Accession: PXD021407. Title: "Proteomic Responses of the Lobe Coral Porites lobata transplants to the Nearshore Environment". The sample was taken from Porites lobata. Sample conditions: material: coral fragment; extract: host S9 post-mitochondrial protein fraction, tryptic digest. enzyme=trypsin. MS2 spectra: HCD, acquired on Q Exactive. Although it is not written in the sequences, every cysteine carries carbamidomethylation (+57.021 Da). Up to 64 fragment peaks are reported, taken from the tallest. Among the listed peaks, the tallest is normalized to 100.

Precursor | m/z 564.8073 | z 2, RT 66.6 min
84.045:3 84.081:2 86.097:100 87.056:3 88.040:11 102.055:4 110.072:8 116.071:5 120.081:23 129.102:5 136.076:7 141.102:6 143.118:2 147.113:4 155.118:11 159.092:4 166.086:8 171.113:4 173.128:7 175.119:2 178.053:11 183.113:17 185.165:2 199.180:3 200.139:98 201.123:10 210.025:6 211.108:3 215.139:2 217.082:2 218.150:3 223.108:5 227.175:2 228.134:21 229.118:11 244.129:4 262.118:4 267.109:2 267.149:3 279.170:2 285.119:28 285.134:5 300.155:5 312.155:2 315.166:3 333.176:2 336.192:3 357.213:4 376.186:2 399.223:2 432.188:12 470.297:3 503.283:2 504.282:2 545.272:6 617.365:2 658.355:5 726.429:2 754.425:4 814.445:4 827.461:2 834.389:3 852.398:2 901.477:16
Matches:
* NISGVILFHE - 99%
Calculated mass: 1127.5975 Da
Mass error: +2.2 ppm
Bonds covered: 6 of 9
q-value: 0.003
Protein match: Fructose-bisphosphate aldolase (PLOB_00017641, A0ABN8NH48)
Organism: Porites lobata
Assignments: 86.097 = L/I immonium; 200.139 = a2; 285.119 = y2; 120.081 = F immonium; 228.134 = b2; 183.113 = internal-IS-H2O; 901.477 = y8; 432.188 = y3; 201.123 = internal-IS; 110.072 = H immonium; 173.128 = internal-IS-CO; 545.272 = y4; 658.355 = y5; 285.134 = internal-FH; 357.213 = internal-ISGV; 102.055 = E immonium; 814.445 = y7; 244.129 = internal-SGV; 211.108 = b2-NH3; 87.056 = a1; 84.045 = E-H2O immonium; 199.180 = internal-IL-CO; 315.166 = b3; 227.175 = internal-IL; 267.109 = y2-H2O; 827.461 = b8-NH3